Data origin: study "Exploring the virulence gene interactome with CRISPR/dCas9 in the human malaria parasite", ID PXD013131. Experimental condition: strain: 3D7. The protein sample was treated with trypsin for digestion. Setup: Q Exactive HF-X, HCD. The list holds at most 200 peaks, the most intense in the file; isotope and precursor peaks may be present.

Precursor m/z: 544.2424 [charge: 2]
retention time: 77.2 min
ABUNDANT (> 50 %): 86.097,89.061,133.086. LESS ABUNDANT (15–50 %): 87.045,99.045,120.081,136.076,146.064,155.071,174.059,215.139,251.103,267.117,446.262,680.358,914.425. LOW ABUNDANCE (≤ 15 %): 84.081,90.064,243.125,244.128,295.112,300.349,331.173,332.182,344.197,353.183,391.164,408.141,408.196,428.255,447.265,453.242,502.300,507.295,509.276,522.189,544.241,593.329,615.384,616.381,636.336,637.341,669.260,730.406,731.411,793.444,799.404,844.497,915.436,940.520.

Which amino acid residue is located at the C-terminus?
It is lysine (K).

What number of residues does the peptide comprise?
The peptide is 8 residues long.

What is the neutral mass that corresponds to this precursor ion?
Subtract 1.00728 from the m/z and multiply the result by 2: 1086.470 Da.

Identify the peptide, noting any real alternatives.
(ac)-MDYENFVK
Assignment confidence: 99%

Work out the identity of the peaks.
146.064 a1; 136.076 imm(Y); 174.059 b1; 120.081 imm(F); 914.425 y7; 636.336 y5; 84.081 imm(K-NH3); 507.295 y4; 799.404 y6; 544.241 precursor^2; 915.436 y7 M+1; 391.164 int(ENF); 522.189 int(DYEN); 408.141 int(DYE); 637.341 y5 M+1
Probable second peptide in the scan: M(ox)FLSFPTTK, charge 2, m/z 544.28; its peaks: 295.112 b2; 408.196 b3; 446.262 y4; 593.329 y5; 793.444 y7; 940.520 y8